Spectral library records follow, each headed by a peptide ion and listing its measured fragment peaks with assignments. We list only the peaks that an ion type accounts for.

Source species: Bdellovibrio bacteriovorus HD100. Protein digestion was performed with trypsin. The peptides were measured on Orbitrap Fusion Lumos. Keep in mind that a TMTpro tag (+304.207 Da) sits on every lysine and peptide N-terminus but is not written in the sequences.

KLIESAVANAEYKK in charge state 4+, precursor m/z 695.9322
305.214	255	tag ion
369.261	299	b1(2+)
425.803	562	b2(2+)
442.315	114	y2(2+)
451.319	602	y1
482.345	575	b3(2+)
523.846	373	y3(2+)
546.867	587	b4(2+)
581.380	79	b5-H2O(2+)
588.366	179	y4(2+)
590.383	485	b5(2+)
625.901	999	b6(2+)
675.436	867	b7(2+)
680.906	318	y6(2+)
691.676	342	precursor-NH3(4+)
710.953	593	b8(2+)
716.425	483	y7(2+)
737.516	91	b1
765.959	241	y8(2+)
767.975	386	b9(2+)
777.466	138	b13(3+)
909.515	340	y11(2+)
949.548	79	b12(2+)
963.686	66	b3
966.055	145	y12(2+)
1022.598	146	y13(2+)
1046.687	149	y3
1175.724	112	y4
1349.857	132	b7
1360.802	113	y6
1420.899	77	b8
1431.848	114	y7
Estimated confidence: very strong